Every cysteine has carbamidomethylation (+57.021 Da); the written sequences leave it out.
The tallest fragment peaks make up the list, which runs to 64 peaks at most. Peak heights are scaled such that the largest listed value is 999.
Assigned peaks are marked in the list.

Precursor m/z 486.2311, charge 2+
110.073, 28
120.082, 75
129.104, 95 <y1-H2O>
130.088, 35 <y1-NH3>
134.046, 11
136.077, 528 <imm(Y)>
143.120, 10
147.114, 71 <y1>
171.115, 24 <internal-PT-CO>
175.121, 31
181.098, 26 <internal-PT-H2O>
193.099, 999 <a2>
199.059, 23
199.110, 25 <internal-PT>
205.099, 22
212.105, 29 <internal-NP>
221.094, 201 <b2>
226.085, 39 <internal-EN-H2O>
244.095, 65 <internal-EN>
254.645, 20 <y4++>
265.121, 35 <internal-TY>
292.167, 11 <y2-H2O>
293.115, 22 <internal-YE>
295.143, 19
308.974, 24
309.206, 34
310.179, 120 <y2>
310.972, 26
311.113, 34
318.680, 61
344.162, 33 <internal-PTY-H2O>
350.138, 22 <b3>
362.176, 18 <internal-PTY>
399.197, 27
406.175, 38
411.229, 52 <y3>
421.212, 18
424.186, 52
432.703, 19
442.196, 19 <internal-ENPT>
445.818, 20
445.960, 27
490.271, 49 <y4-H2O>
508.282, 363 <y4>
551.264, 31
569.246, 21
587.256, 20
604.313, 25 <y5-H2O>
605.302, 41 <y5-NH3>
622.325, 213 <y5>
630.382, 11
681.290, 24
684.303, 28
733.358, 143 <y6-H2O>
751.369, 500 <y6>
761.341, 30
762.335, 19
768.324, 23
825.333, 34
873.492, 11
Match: GYENPTYK
Confidence: very high, 99%
Not ruled out: none found
Elemental formula: C44H62N10O15
Error: +8.3 ppm
Matched intensity: 82%
Bonds covered: 6 of 7
Neutral mass: 970.448 Da

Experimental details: The sample originates from Homo sapiens. The technique used to fragment the peptides was HCD.